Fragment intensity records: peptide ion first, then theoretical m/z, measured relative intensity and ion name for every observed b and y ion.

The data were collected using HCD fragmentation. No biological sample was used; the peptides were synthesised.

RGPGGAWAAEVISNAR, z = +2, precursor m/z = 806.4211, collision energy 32
175.119 943 y1
214.130 166 b2
246.156 222 y2
368.204 111 b4
377.193 166 b8++
412.712 111 b9++
425.226 55 b5
447.231 166 y4
477.233 333 b10++
496.263 111 b6
526.767 222 b11++
560.315 111 y5
583.309 111 b12++
659.383 555 y6
682.342 111 b7
699.860 111 y14++
719.365 166 b15++
728.371 222 y15++
753.379 278 b8
788.426 222 y7
824.416 278 b9
859.463 166 y8
930.500 333 y9
953.459 999 b10
1052.527 555 b11
1116.580 278 y10
1165.611 500 b12
1187.617 55 y11
1252.643 166 b13
1366.686 166 b14
1398.712 333 y14
1437.723 278 b15
1455.734 888 y15

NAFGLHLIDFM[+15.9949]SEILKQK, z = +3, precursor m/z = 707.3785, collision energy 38
147.113 260 y1
186.087 999 b2
275.171 729 y2
315.221 30 y5++
333.156 440 b3
390.177 180 b4
403.266 979 y3
491.261 30 b9++
496.776 40 y8++
503.261 30 b5
516.350 789 y4
627.824 30 y10++
629.434 519 y5
640.320 350 b6
753.404 340 b7
758.477 190 y6
809.437 40 y13++
845.509 639 y7
866.488 190 b8
968.024 30 y16++
981.515 579 b9
992.544 90 y8
1128.584 160 b10
1139.613 80 y9
1254.640 150 y10
1367.724 80 y11
1480.808 30 y12

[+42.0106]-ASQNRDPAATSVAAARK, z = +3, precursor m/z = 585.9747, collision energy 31
147.113 10 y1
201.087 20 b2
258.666 60 y5++
303.214 20 y2
308.200 90 y6++
329.146 10 b3
351.716 100 y7++
357.662 120 b6++
374.251 90 y3
402.240 130 y8++
406.188 509 b7++
437.759 60 y9++
441.707 270 b8++
445.288 340 y4
477.225 180 b9++
516.325 999 y5
521.804 60 y11++
527.749 80 b10++
599.290 50 b5
615.394 370 y6
657.368 20 y13++
702.426 480 y7
714.317 480 b6
778.419 30 y15++
803.473 320 y8
805.406 20 b16++
811.369 40 b7
821.935 50 y16++
874.510 160 y9
882.406 410 b8
945.548 30 y10
953.444 320 b9
1042.600 10 y11
1054.491 60 b10
1141.523 80 b11

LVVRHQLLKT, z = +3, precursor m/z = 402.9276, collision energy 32
120.066 380 y1
213.160 240 b2
248.160 619 y2
303.198 30 b5++
361.245 110 y3
367.227 999 b6++
423.769 290 b7++
448.277 50 y7++
468.329 220 b4
474.329 60 y4
480.311 50 b8++
497.811 380 y8++
547.346 210 y9++
602.387 40 y5
605.388 210 b5
733.447 659 b6
739.446 40 y6
846.531 659 b7
895.547 30 y7
959.615 60 b8

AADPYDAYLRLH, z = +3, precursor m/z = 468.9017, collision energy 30
143.081 609 b2
156.077 290 y1
258.108 260 b3
269.161 60 y2
351.208 40 y5++
386.727 100 y6++
425.262 160 y3
444.240 160 y7++
525.772 280 y8++
538.346 270 y4
574.298 999 y9++
631.812 250 y10++
633.251 10 b6
667.330 20 y11++
701.409 300 y5
772.446 340 y6
887.473 539 y7
1050.537 240 y8
1147.589 10 y9